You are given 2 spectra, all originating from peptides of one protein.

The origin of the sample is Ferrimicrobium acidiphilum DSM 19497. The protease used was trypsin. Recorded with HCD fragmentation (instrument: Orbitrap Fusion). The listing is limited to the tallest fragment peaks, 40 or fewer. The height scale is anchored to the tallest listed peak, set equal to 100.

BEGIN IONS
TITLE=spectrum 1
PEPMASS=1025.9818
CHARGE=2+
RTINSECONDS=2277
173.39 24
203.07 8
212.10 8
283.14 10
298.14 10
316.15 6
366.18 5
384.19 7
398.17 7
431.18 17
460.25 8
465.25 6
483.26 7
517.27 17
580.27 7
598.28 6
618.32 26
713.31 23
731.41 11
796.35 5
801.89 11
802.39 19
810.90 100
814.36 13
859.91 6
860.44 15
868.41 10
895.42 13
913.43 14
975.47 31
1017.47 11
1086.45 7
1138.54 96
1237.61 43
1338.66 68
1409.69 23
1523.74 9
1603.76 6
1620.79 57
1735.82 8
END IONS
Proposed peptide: DSLDPNATVYDEITGGVER, 0.99
Peak identities: b2 = 203.07, internal PN = 212.10, internal PNA = 283.14, b3-H2O = 298.14, b3 = 316.15, internal PNAT = 384.19, internal DPNA = 398.17, b4 = 431.18, y4 = 460.25, internal PNATV = 483.26, y5 = 517.27, y6 = 618.32, b7 = 713.31, y7 = 731.41, b8-H2O = 796.35, y15-H2O²⁺ = 801.89, y15-NH3²⁺ = 802.39, y15²⁺ = 810.90, b8 = 814.36, y16-NH3²⁺ = 859.91, y16²⁺ = 868.41, b9-H2O = 895.42, b9 = 913.43, y9 = 975.47, precursor-NH3²⁺ = 1017.47, y10 = 1138.54, y11 = 1237.61, y12 = 1338.66, y13 = 1409.69, y14 = 1523.74, y15-NH3 = 1603.76, y15 = 1620.79, y16 = 1735.82

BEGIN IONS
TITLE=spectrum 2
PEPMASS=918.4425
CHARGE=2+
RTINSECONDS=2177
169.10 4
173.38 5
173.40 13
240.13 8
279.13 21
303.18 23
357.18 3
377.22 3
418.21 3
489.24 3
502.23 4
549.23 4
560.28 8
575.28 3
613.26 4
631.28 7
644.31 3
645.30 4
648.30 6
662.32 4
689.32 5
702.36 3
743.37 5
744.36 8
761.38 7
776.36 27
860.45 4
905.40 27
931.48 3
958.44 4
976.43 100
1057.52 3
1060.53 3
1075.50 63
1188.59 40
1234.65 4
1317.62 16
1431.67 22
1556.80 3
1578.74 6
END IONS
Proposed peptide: VSAFNELVAESEAADQR, 0.99
Peak identities: b2-H2O = 169.10, b3-H2O = 240.13, y2 = 303.18, internal NEL = 357.18, y3 = 418.21, y4 = 489.24, b5-NH3 = 502.23, y5 = 560.28, b6-NH3 = 631.28, b6 = 648.30, y6 = 689.32, b7-H2O = 743.37, b7-NH3 = 744.36, b7 = 761.38, y7 = 776.36, b8 = 860.45, y8 = 905.40, b9 = 931.48, y9-H2O = 958.44, y9 = 976.43, b10 = 1060.53, y10 = 1075.50, y11 = 1188.59, y12 = 1317.62, y13 = 1431.67, y14 = 1578.74

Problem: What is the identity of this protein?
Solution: Energy-dependent translational throttle protein EttA (ettA, A0A0D8FU70).

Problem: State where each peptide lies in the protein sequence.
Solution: VSAFNELVAESEAADQR (302-318), DSLDPNATVYDEITGGVER (409-427).

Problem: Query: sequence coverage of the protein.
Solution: Residue count: 36 covered of 568 total (6%).